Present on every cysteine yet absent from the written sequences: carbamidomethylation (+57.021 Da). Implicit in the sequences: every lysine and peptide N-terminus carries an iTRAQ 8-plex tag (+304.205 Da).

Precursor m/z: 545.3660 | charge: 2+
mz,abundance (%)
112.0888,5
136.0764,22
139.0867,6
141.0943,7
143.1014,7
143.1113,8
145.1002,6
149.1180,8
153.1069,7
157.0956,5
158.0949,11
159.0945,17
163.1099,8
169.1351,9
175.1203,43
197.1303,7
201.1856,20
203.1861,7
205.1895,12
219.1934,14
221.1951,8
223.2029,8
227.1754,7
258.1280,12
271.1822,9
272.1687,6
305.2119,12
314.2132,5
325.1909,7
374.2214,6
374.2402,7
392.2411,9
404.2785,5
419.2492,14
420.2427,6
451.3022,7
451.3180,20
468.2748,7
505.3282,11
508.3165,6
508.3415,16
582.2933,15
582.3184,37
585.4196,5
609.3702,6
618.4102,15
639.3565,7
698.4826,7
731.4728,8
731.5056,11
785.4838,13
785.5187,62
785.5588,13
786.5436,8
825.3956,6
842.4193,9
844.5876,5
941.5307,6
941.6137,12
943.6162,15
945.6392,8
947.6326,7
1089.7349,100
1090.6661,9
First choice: SLLLLAR
Probability correct: 0.80
Alternative assignments: SLILLAR (0.10)
I/L variants: identical fragment masses.
Peak labels (best match): prec 1089.7349, y1 175.1203, b3 618.4102, tag ion 305.2119, y1-17 158.0949, b4 731.5056, b2 505.3282, b1 392.2411, y6 698.4826, R-17 immonium 112.0888, y5 585.4196, b5 844.5876

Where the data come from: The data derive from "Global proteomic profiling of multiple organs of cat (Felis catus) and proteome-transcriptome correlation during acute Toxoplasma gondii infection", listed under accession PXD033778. Species of origin: Felis catus. Experimental condition: time: 7 days post-infection. Protease: trypsin. Data were collected on TripleTOF 5600.